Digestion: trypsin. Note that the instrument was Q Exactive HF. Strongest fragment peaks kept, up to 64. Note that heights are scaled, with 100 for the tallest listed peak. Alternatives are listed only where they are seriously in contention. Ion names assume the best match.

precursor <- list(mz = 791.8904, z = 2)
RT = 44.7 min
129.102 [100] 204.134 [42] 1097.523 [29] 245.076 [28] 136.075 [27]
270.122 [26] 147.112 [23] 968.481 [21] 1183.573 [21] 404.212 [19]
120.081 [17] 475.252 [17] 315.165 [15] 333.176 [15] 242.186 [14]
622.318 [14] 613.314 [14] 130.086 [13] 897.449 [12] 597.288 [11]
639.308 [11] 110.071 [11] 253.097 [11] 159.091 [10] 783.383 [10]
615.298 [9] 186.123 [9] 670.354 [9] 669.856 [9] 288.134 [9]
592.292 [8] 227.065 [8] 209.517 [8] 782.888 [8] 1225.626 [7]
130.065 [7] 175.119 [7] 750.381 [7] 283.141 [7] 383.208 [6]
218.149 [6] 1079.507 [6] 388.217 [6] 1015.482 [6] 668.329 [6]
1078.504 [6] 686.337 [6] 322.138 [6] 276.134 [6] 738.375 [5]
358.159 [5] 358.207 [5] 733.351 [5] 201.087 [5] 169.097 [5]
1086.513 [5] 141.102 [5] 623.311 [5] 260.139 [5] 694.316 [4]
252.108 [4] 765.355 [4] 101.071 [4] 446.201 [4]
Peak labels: y1 +K at 147.112; y2 +G at 204.134; y3 +E at 333.176; y4 +A at 404.212; y5 +A at 475.252; y6 +F at 622.318; y7 +Q at 750.381; y8 +F at 897.449; y9 +A at 968.481; y10 +E at 1097.523; y11 +K at 1225.626; y11++ at 613.314; y12++ +L at 669.856; b2 +ED at 245.076; b3 +L at 358.159; b5 +KE at 615.298; b6 +A at 686.337; y1-H2O at 129.102; y1-NH3 at 130.086; y2-H2O at 186.123; y3-H2O at 315.165; y7-NH3 at 733.351; y10-H2O at 1079.507; b2-H2O at 227.065; b5-H2O at 597.288; b6-H2O at 668.329; prec-H2O++ at 782.888; prec-NH3++ at 783.383; int EA at 201.087; int LK at 242.186; int FQ at 276.134; Imm-Q at 101.071; Imm-F at 120.081; y12++ iso1 at 670.354
Peptide: EDLKEAFQFAAEGK
Estimated confidence: high
Mods: none
Elemental formula: C71H107N17O24
Calculated monoisotopic mass: 1581.7675 Da
Bond coverage: 12 of 13
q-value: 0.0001
Order not fixed by the main ion series: E1-D2